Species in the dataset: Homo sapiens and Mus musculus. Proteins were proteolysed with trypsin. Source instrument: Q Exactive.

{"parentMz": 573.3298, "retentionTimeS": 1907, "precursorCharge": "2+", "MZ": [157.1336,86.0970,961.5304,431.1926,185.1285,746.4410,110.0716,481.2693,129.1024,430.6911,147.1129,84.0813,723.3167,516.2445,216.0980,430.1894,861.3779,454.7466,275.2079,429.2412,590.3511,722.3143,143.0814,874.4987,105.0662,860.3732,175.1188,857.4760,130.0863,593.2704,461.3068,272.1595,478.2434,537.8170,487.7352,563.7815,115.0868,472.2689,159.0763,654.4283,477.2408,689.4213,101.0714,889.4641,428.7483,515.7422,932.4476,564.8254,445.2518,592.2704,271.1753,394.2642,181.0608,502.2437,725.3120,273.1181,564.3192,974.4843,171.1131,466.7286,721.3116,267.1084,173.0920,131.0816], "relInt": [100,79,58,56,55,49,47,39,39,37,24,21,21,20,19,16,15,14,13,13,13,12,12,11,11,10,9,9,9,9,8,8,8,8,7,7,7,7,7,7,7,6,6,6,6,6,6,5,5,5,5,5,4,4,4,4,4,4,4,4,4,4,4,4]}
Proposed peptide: ALSQGVESVKK 0.75; else AISQGVESVKK 0.25
The I/L forms fit the peaks equally well.
Precursor neutral mass: 1144.645 Da
Peak assignments (first sequence):
a2	157.1336
imm L/I	86.0970
y9	961.5304
b2	185.1285
y7	746.4410
y9(2+)	481.2693
y1-H2O	129.1024
y1	147.1129
imm K-NH3	84.0813
int(SQ)	216.0980
y2	275.2079
y8-NH3(2+)	429.2412
y5	590.3511
y8	874.4987
y8-NH3	857.4760
y1-NH3	130.0863
y4	461.3068
b3	272.1595
y10(2+)	537.8170
y9-H2O(2+)	472.2689
y6	689.4213
imm Q	101.0714
y8-H2O(2+)	428.7483
prec-H2O(2+) isotope	564.8254
int(SQG)	273.1181
prec-H2O(2+)	564.3192